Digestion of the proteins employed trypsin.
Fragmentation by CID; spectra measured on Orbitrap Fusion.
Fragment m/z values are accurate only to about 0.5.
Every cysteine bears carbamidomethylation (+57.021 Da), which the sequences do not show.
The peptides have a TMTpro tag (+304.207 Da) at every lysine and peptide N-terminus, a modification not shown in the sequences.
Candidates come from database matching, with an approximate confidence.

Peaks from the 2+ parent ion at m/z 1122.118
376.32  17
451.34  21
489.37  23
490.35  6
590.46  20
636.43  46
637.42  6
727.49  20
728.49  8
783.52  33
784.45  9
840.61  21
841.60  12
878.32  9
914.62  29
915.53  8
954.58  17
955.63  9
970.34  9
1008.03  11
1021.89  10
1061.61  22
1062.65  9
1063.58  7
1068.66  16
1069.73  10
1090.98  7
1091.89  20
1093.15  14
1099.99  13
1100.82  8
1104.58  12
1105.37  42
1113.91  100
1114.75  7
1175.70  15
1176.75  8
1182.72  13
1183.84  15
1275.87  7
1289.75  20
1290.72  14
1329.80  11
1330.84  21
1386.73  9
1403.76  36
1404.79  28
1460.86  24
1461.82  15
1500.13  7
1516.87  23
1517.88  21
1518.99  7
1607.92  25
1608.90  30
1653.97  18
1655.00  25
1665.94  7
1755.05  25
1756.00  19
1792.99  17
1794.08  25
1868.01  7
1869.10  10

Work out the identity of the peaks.
y3 (636.43) | y9 (1403.76) | y4 (783.52) | b11 isotope (1608.90) | y5 (914.62) | y9 isotope (1404.79) | b11 (1607.92) | y12 (1755.05) | b10 (1460.86) | y10 (1516.87) | b2 (489.37) | y6 (1061.61) | y10 isotope (1517.88) | b5 (840.61) | y1 (451.34) | b3 (590.46) | b4 (727.49) | y8 (1289.75) | y12 isotope (1756.00) | y11 (1653.97) | b13 (1792.99) | b6 (954.58) | b1 (376.32) | b7 (1068.66) | b10 isotope (1461.82) | y7 (1175.70) | y8 isotope (1290.72) | b8 (1182.72) | b5 isotope (841.60) | b9 (1329.80) | b7 isotope (1069.73) | y9-NH3 (1386.73) | b6 isotope (955.63) | y12++ (878.32) | y4 isotope (784.45) | y6 isotope (1062.65) | y7 isotope (1176.75) | b4 isotope (728.49) | y5 isotope (915.53) | y13 (1868.01) | b2 isotope (490.35) | y3 isotope (637.42)

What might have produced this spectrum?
{"AITHLNNNFMFGQK": "99%"}

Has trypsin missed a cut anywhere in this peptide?
No missed sites.

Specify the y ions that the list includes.
y1, y3, y4, y5, y6, y7, y8, y9, y10, y11, y12 and y13.